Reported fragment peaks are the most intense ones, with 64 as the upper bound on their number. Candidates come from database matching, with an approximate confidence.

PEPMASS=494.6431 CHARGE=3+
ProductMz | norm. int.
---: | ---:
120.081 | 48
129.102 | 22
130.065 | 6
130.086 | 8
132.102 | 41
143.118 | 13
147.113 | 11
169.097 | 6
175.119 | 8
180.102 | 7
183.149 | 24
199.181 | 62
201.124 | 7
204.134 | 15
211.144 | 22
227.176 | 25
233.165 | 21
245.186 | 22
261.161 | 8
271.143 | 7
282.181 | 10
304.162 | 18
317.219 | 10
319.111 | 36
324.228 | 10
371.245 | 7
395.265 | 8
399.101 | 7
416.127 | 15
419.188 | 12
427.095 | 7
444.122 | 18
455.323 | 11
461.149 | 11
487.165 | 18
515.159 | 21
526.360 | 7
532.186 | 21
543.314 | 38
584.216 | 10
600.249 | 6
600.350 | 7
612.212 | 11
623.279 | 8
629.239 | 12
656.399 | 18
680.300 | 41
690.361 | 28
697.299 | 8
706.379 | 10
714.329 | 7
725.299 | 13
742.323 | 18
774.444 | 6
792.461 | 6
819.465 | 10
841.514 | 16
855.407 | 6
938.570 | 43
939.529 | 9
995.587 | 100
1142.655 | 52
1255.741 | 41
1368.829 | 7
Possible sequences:
#1 LILFGPGKLPELGK (0.50)
#2 LIIFGPGKLPELGK (0.50)
The sequence fits with Ile and with Leu.
Peaks accounted for, taking the likeliest candidate: F immonium 120.081, y(1)-H2O 129.102, y(1)-NH3 130.086, y(1) 147.113, int(LP-CO) 183.149, a(2) 199.181, y(2) 204.134, int(LP) 211.144, b(2) 227.176, int(LF-CO) 233.165, int(LF) 261.161, y(3) 317.219, y(5) 543.314, y(6) 656.399, y(8) 841.514, y(9) 938.570, y(10) 995.587, y(11) 1142.655, y(12) 1255.741, y(13) 1368.829

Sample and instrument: Protein cleavage by trypsin. Note that the instrument was Orbitrap Exploris 480.